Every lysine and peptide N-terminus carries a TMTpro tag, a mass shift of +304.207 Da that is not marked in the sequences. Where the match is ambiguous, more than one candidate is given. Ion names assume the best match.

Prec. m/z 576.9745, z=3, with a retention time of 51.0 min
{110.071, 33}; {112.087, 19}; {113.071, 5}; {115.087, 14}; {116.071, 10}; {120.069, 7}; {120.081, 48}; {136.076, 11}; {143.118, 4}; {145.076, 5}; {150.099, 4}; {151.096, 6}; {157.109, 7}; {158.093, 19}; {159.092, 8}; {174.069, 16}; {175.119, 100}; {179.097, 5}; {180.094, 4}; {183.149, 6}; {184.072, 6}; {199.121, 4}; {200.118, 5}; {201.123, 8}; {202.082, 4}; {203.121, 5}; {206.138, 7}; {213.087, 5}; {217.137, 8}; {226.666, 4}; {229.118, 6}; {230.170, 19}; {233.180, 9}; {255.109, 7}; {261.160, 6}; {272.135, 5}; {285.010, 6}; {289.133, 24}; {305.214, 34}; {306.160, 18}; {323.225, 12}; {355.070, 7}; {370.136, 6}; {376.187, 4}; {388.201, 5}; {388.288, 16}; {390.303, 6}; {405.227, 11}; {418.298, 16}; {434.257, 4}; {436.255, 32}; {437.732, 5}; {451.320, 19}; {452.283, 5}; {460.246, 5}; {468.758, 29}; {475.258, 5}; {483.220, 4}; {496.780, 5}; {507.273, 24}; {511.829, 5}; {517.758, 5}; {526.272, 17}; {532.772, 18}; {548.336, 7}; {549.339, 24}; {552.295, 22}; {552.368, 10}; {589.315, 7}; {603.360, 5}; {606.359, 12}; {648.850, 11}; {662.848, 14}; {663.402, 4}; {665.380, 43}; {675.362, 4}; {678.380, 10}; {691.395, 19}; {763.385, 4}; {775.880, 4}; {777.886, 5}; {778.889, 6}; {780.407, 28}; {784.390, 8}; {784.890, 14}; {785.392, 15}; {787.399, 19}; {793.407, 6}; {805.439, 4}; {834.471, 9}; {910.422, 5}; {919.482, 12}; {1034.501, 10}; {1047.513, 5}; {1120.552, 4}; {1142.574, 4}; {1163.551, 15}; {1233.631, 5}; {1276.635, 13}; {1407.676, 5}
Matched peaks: [(112.087, "imm(R-NH3)"), (120.081, "imm(F)"), (157.109, "y1-H2O"), (158.093, "y1-NH3"), (175.119, "y1"), (201.123, "DL-CO internal"), (229.118, "DL internal"), (261.160, "LF internal"), (272.135, "DR internal"), (289.133, "y2-NH3"), (305.214, "whole tag"), (306.160, "y2"), (376.187, "DLF internal"), (388.201, "y3-NH3"), (405.227, "y3"), (436.255, "b1"), (460.246, "y7-NH3++"), (468.758, "y7++"), (475.258, "b5++"), (517.758, "y8-NH3++"), (526.272, "y8++"), (532.772, "b6++"), (549.339, "b2"), (552.295, "y4"), (589.315, "b7++"), (662.848, "b8++"), (665.380, "y5"), (678.380, "b3"), (763.385, "y6-NH3"), (780.407, "y6"), (793.407, "b4"), (919.482, "y7-NH3"), (1034.501, "y8-NH3"), (1047.513, "b6-NH3"), (1163.551, "y9-NH3"), (1276.635, "y10-NH3")]
Peptide call: MLEDRDLFVMR (very strong, 99%)
Formula: C69[13C]7H126N18[15N]2O21S2; Monoisotopic mass: 1727.9023 Da; Precursor mass error: -0.4 ppm; Share of listed intensity explained: 54%; Bonds covered: 10 of 10; Protein: Eukaryotic translation initiation factor 3 subunit A (EIF3A, Q14152); Protein's organism: Homo sapiens; Observed mass: 1727.902 Da; Residues whose order the peaks leave open: none

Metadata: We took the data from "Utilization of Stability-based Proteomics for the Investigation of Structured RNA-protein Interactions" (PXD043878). Organism(s): Homo sapiens. The protein sample was treated with trypsin for digestion. Note that the data were acquired on Orbitrap Exploris 480 with HCD fragmentation.